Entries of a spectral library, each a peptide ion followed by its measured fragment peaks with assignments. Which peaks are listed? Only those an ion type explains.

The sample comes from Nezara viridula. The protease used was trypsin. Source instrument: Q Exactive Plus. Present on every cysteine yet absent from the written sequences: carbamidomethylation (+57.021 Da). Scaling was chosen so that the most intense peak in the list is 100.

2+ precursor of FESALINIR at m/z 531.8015
84.045|10 immonium E-H2O,86.097|39 immonium L/I,87.056|4 immonium N,102.055|9 immonium E,120.081|100 immonium F,
158.092|2 y1-NH3,159.077|2 internal SA,175.119|8 y1,217.082|3 internal ES,228.134|2 internal IN,
249.123|58 a2,272.161|3 internal SAL,277.118|30 b2,346.141|3 b3-H2O,364.150|4 b3,
402.245|10 y3,417.172|2 b4-H2O,515.329|19 y4,628.413|17 y5,699.450|13 y6,
786.482|75 y7,897.514|2 y8-H2O,915.523|9 y8
Confidence: 0.99

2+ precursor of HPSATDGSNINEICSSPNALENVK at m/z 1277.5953
235.118|100 b2,246.181|4 y2,283.140|5 internal PNA,304.140|9 b3-H2O,357.174|4 internal INE,
360.223|17 y3,471.255|4 y4-H2O,489.266|16 y4,525.268|5 internal PNALE,591.250|15 b6-H2O,
602.351|10 y5,609.261|19 b6,639.312|5 internal PNALEN,673.389|7 y6,884.482|36 y8,
962.432|4 b10-H2O,971.515|10 y9,976.926|3 b19++,980.439|12 b10,1058.553|9 y10,
1094.483|4 b11,1160.527|6 y22++,1195.544|4 b23-H2O++,1205.508|6 b12-H2O,1209.068|22 y23++,
1218.577|28 y11,1223.528|8 b12,1268.597|93 p-H2O++,1318.587|8 b13-H2O,1331.668|15 y12,
1336.613|15 b13,1460.705|7 y13,1496.641|6 b14,1574.745|16 y14,1583.692|4 b15,
1652.702|12 b16-H2O,1670.715|14 b16,1687.850|5 y15,1945.938|22 y18,1952.854|4 b19,
2065.925|4 b20,2176.962|3 b21-H2O,2233.038|7 y21,2302.061|6 y22-H2O,2320.074|24 y22
Confidence: 0.99

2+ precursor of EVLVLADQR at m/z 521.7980
84.045|2 immonium E-H2O,86.097|83 immonium L/I,101.071|1 immonium Q,102.055|5 a1,175.119|14 y1,
185.165|32 internal VL-CO,201.123|64 a2,211.108|13 b2-H2O,213.160|19 internal VL,229.118|52 b2,
285.167|2 y2-H2O,286.151|5 y2-NH3,301.666|2 y5++,303.177|81 y2,312.228|2 internal VLV,
324.191|28 b3-H2O,342.203|27 b3,413.278|4 a4,418.204|8 y3,423.261|9 b4-H2O,
441.272|6 b4,489.242|41 y4,602.326|100 y5,701.394|50 y6,814.478|45 y7
Confidence: 0.99

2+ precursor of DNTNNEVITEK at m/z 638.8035
129.102|23 y1-H2O,130.086|13 y1-NH3,147.113|42 y1,198.088|4 internal NT-H2O,202.082|13 a2,
212.066|16 b2-H2O,213.050|17 b2-NH3,216.097|10 internal NT,230.077|55 b2,258.143|16 y2-H2O,
276.154|20 y2,313.114|12 b3-H2O,331.124|11 b3,343.162|4 internal NEV,358.135|4 internal NNE,
377.202|100 y3,459.182|3 internal TNNE,472.272|3 y4-H2O,490.286|56 y4,515.264|10 y9-H2O++,
542.182|3 b5-NH3,572.279|4 y10-H2O++,589.353|36 y5,629.796|13 p-H2O++,671.224|11 b6-NH3,
688.249|4 b6,700.390|8 y6-H2O,718.398|27 y6,770.294|9 b7-NH3,832.437|41 y7,
929.453|9 y8-NH3,946.480|43 y8,1047.530|28 y9
Confidence: 0.99

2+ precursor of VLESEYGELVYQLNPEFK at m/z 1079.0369
185.164|23 a2,212.103|4 internal NP,213.159|34 b2,217.081|5 internal ES,227.102|6 internal PE,
294.180|24 y2,328.111|7 internal ESE-H2O,330.163|5 internal LES,342.202|6 b3,346.123|6 internal ESE,
350.133|4 internal EYG,374.170|5 internal PEF,380.146|5 internal SEY,411.221|6 b4-H2O,520.276|100 y4,
540.266|8 b5-H2O,558.273|7 b5,616.307|4 y5-H2O,617.291|5 y5-NH3,634.317|44 y5,
721.341|13 b6,747.404|27 y6,778.360|6 b7,875.465|21 y7,889.382|5 b8-H2O,
907.407|18 b8,1020.489|14 b9,1021.484|14 y8-NH3,1038.525|68 y8,1119.567|5 b10,
1137.590|37 y9,1250.682|25 y10,1379.732|6 y11,1436.747|56 y12,1599.794|36 y13,
1815.861|12 y15
Confidence: 0.99

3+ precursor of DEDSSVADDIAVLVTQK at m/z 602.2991
129.102|4 y1-H2O,130.086|6 y1-NH3,143.118|15 internal VA-CO,147.112|14 y1,171.113|12 internal VA,
185.128|3 internal IA,185.164|12 internal VL-CO,187.070|5 internal AD,187.108|3 internal SV,201.124|10 internal VT,
203.066|4 internal DS,213.160|13 internal VL,217.082|36 a2,230.113|12 internal TQ,231.062|6 internal DD,
245.077|34 b2,257.162|9 y2-H2O,258.144|14 y2-NH3,275.172|10 y2,284.196|10 internal IAV,
302.098|19 internal ADD,360.103|15 b3,376.219|59 y3,383.266|5 internal AVLV,415.183|3 internal ADDI,
429.130|3 b4-H2O,447.137|5 b4,457.278|4 y4-H2O,475.287|54 y4,516.157|14 b5-H2O,
534.169|9 b5,588.370|80 y5,615.224|31 b6-H2O,633.239|17 b6,686.264|5 b7-H2O,
687.441|67 y6,704.271|5 b7,758.476|100 y7,871.556|12 y8,916.309|5 b9-H2O,
934.321|26 b9,1029.393|4 b10-H2O,1047.410|4 b10,1101.623|4 y10,1172.658|10 y11
Confidence: 0.99